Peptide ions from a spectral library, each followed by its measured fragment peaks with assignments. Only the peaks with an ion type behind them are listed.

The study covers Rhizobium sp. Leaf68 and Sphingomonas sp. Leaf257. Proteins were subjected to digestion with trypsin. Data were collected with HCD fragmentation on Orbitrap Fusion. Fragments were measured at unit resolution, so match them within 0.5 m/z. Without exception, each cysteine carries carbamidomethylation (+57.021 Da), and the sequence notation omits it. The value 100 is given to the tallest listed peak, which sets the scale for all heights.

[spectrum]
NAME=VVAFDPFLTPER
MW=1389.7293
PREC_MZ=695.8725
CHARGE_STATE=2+
# m/e	Abund	assignment
120.11	6	F immonium
171.16	64	a2
175.11	5	y1
199.12	55	b2
270.20	32	b3
384.30	4	y3-NH3
389.27	4	a4
401.22	18	y3
430.37	24	y7++
487.75	4	y8++
502.30	20	y4
503.27	3	y4 isotope
532.30	4	b5
615.39	13	y5
616.35	2	y5 isotope
762.46	8	y6
842.47	2	y7-NH3
859.50	100	y7
860.50	26	y7 isotope
974.49	16	y8
975.56	5	y8 isotope
1121.59	6	y9
1192.62	4	y10
How sure: confident, 99%

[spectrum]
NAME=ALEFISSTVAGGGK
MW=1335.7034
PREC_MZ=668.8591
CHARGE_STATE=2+
# m/e	Abund	assignment
157.11	50	a2
185.11	53	b2
204.09	3	y2
243.12	5	y3-H2O
261.18	6	y3
314.17	34	b3
318.18	18	y4
372.23	7	y5-NH3
382.27	3	y9++
389.21	19	y5
433.24	10	a4
461.27	24	b4
462.30	3	b4 isotope
488.34	10	y6
546.29	5	a5
589.34	13	y7
676.35	26	y8
677.22	6	y8 isotope
745.43	4	y9-H2O
763.44	100	y9
764.45	18	y9 isotope
876.53	35	y10
877.47	8	y10 isotope
1023.56	26	y11
1024.49	6	y11 isotope
1152.66	3	y12
How sure: confident, 99%

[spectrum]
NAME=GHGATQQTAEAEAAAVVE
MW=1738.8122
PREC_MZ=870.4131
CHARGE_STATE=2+
# m/e	Abund	assignment
148.08	10	y1
247.16	35	y2
526.86	14	b11++
591.44	37	b12++
626.81	58	b13++
662.45	100	b14++ or b7-H2O
680.13	23	b7
698.02	55	b15++
747.50	9	b16++
852.45	8	b9
981.47	9	b10
How sure: confident, 99%

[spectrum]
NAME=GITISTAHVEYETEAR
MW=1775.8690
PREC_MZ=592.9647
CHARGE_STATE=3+
# m/e	Abund	assignment
143.07	98	a2
171.11	23	b2
175.11	13	y1
246.20	23	y2
254.09	16	b3-H2O
272.19	17	b3
476.26	13	y4
496.26	11	b10-H2O++
567.28	34	y9++
602.92	12	y10++
653.43	14	y11++
688.02	10	y12-H2O++
697.06	100	y12++
753.33	21	y13++
768.36	24	y6
804.14	61	y14++
897.42	41	y7
898.38	22	y7 isotope
996.55	36	y8
997.48	14	y8 isotope
How sure: confident, 99%

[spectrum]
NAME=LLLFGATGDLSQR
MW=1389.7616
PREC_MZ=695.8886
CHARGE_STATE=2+
# m/e	Abund	assignment
120.00	14	F immonium
175.05	9	y1
199.21	53	a2
227.19	100	b2
329.24	8	y6-H2O++
340.24	25	b3
390.17	10	y3
503.27	24	y4
517.31	11	y10-H2O++
582.64	7	y11++
675.33	35	y6
686.72	7	prec-H2O++
776.34	46	y7
777.23	9	y7 isotope
847.38	17	y8
904.47	75	y9
905.50	23	y9 isotope
1051.51	50	y10
1052.48	7	y10 isotope
How sure: confident, 99%

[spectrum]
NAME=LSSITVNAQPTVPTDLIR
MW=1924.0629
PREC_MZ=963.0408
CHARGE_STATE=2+
# m/e	Abund	assignment
173.18	7	a2
175.07	11	y1
270.11	22	b3-H2O or y2-H2O
288.17	8	b3 or y2
373.22	9	a4
383.21	14	b4-H2O or y3-H2O
401.27	10	b4 or y3
484.32	6	b5-H2O
497.37	7	y9-H2O++
502.31	7	b5
583.35	13	b6-H2O
584.41	5	b6-H2O isotope
601.29	6	b6
714.42	98	y6
769.64	6	b8-NH3
813.57	9	y7
914.68	10	y8 or b9
1011.68	100	y9
1012.71	38	y9 isotope
1139.78	6	y10
1324.68	6	y12
How sure: confident, 98%